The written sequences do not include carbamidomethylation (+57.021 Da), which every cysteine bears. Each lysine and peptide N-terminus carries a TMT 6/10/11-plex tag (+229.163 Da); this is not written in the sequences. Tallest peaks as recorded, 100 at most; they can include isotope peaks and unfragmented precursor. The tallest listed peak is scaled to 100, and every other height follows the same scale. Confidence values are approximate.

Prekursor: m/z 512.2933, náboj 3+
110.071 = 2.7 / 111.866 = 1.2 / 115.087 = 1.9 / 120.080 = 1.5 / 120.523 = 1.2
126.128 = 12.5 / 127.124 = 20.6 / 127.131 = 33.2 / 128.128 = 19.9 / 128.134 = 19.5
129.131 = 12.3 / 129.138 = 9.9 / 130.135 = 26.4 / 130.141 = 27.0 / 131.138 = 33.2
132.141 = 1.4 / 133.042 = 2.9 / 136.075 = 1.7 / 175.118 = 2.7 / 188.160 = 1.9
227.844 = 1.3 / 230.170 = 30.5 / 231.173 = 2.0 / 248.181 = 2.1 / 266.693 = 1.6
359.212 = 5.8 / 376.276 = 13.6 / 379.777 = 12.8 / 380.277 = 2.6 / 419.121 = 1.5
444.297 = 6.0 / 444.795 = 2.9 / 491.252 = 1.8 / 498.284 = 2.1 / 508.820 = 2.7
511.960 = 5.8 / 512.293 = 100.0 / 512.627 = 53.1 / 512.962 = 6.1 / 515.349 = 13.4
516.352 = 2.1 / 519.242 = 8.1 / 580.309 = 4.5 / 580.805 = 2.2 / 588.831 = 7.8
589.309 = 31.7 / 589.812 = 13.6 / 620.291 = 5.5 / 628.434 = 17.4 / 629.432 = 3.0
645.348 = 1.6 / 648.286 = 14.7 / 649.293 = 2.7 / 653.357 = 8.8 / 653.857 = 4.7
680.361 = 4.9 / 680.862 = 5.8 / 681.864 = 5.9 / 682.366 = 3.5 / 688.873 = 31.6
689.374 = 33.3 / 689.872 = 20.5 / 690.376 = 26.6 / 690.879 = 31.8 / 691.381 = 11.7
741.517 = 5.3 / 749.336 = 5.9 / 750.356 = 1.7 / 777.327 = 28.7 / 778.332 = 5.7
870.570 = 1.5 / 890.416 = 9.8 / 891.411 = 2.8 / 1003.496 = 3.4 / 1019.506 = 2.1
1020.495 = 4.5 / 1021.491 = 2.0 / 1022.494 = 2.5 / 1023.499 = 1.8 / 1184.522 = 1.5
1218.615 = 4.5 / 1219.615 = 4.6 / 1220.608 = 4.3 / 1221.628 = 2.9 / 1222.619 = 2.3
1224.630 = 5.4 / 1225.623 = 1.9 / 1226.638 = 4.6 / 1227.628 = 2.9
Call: ECEEIIRK - high
Modifications: only the fixed ones; Formula: C60[13C]8H117N15[15N]2O20S; Explained intensity: 65%; Bond coverage: 7 of 7; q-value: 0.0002; Protein match: Fibrinogen beta chain (FGB, P02675); Residues: 240-247; Species: Homo sapiens; Precursor neutral mass: 1533.858 Da
Ions assigned:
mz,ion
376.28,y1
266.69,y2^2
379.78,y4^2
444.30,y5^2
508.82,y6^2
588.83,y7^2
359.21,b1
519.24,b2
648.29,b3
777.33,b4
890.42,b5
1003.50,b6
580.31,b7^2
515.35,y2-NH3
628.43,y3-NH3
741.52,y4-NH3
870.57,y5-NH3
491.25,a2
620.29,a3
749.34,a4
512.29,parent^3
419.12,internal-CEE
133.04,immonium C(cam)
230.17,tag ion
126.13,reporter ion
127.12,reporter ion
127.13,reporter ion
128.13,reporter ion
128.13,reporter ion
129.13,reporter ion
129.14,reporter ion
130.14,reporter ion
130.14,reporter ion
131.14,reporter ion
132.14,reporter ion M+1
231.17,tag ion M+1
380.28,y4^2 M+1
444.80,y5^2 M+1
512.63,parent^3 M+1
512.96,parent^3 M+2
516.35,y2-NH3 M+1
629.43,y3-NH3 M+1
649.29,b3 M+1
778.33,b4 M+1

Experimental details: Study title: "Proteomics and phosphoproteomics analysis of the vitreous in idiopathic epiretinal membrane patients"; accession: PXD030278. The sample comes from Homo sapiens. Proteins were cut into peptides with trypsin. Instrument: Orbitrap Exploris 480 (fragmentation by HCD).